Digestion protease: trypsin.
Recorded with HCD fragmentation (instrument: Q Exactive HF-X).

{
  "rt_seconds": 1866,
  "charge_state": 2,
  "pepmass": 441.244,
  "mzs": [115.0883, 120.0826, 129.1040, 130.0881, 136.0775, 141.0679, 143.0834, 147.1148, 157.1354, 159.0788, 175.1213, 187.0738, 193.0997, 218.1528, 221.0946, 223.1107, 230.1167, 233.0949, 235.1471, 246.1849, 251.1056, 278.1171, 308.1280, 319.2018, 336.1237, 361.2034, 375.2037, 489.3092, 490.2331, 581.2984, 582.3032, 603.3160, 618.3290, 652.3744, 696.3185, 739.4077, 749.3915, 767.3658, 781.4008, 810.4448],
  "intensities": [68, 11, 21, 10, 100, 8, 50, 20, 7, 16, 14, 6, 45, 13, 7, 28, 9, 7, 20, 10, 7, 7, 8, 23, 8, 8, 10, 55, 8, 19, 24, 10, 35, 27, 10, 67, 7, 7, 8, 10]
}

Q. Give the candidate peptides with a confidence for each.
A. AASYGLTAK (0.99)

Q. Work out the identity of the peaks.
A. 115.0883 (a2), 129.1040 (y1-H2O), 130.0881 (y1-NH3), 136.0775 (Imm-Y), 141.0679 (internal-AS-H2O), 143.0834 (b2), 147.1148 (y1), 159.0788 (internal-AS), 193.0997 (internal-YG-CO), 218.1528 (y2), 221.0946 (internal-YG), 223.1107 (internal-SY-CO), 230.1167 (b3), 233.0949 (internal-SY-H2O), 251.1056 (internal-SY), 308.1280 (internal-SYG), 319.2018 (y3), 361.2034 (y7-H2O²⁺), 489.3092 (y5), 652.3744 (y6), 739.4077 (y7), 810.4448 (y8)

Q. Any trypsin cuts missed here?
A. Count: 0.

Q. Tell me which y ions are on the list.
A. y1, y2, y3, y5, y6, y7 and y8.